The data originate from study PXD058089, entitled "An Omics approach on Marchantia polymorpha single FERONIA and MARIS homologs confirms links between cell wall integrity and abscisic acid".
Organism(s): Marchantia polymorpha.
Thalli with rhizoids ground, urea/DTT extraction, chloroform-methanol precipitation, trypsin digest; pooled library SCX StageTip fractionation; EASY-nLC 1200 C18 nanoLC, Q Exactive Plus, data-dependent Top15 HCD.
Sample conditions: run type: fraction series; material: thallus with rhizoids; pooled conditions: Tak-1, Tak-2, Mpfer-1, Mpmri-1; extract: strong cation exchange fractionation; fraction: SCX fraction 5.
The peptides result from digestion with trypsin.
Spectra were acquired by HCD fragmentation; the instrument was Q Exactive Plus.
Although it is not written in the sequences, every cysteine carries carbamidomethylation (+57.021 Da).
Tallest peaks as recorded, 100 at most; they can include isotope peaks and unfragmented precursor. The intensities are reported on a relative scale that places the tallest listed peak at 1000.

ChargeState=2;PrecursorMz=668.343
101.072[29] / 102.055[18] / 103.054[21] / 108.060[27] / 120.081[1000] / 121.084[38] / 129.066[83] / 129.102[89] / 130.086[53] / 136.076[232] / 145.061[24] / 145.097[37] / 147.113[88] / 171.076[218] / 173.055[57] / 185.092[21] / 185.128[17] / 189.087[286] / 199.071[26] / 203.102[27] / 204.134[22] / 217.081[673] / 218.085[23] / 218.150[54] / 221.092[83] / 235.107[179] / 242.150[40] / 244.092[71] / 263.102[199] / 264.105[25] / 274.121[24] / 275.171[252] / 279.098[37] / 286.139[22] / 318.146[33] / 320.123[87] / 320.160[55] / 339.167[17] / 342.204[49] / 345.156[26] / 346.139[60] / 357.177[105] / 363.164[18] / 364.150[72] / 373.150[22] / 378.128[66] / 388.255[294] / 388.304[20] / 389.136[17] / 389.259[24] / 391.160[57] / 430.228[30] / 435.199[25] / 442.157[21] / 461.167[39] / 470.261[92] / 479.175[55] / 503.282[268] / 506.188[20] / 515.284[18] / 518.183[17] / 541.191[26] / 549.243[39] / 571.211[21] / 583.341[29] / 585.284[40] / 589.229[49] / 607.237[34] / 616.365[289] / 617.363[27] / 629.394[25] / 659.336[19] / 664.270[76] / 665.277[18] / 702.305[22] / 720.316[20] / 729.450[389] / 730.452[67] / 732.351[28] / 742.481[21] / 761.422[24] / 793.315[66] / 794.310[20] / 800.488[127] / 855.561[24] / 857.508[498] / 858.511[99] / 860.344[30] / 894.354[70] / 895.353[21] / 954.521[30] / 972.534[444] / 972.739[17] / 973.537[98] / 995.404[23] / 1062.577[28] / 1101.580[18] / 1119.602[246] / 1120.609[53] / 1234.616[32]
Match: TDFN(+0.98)GALIDIGAK
How sure: almost certain, 99%
Molecular formula: C59H94N14O21; Monoisotopic mass: 1334.6718 Da; Bond coverage: 11 of 12; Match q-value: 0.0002; Residues the ladder does not order: T1-D2
Annotated peaks: 101.072 -> int. GA-CO; 120.081 -> immonium F; 121.084 -> immonium F isotope; 129.066 -> int. GA; 129.102 -> y1-H2O; 130.086 -> y1-NH3; 145.061 -> int. N(+0.98)G-CO; 147.113 -> y1; 173.055 -> int. N(+0.98)G; 185.128 -> int. AL; 189.087 -> a2; 199.071 -> b2-H2O; 217.081 -> b2; 218.085 -> b2 isotope; 218.150 -> y2; 235.107 -> int. DF-CO; 242.150 -> int. GAL; 244.092 -> int. N(+0.98)GA; 263.102 -> int. DF; 264.105 -> int. DF isotope; 275.171 -> y3; 286.139 -> int. DIG; 320.123 -> int. FN(+0.98)G; 342.204 -> int. LID; 346.139 -> b3-H2O; 357.177 -> int. N(+0.98)GAL; 364.150 -> b3; 378.128 -> int. DFN(+0.98); 388.255 -> y4; 389.259 -> y4 isotope; 391.160 -> int. FN(+0.98)GA; 461.167 -> b4-H2O; 479.175 -> b4; 503.282 -> y5; 518.183 -> b5-H2O; 589.229 -> b6-H2O; 607.237 -> b6; 616.365 -> y6; 617.363 -> y6 isotope; 659.336 -> parent-H2O++; 702.305 -> b7-H2O; 720.316 -> b7; 729.450 -> y7; 730.452 -> y7 isotope; 800.488 -> y8; 857.508 -> y9; 858.511 -> y9 isotope; 954.521 -> y10-H2O; 972.534 -> y10; 973.537 -> y10 isotope; 1119.602 -> y11; 1120.609 -> y11 isotope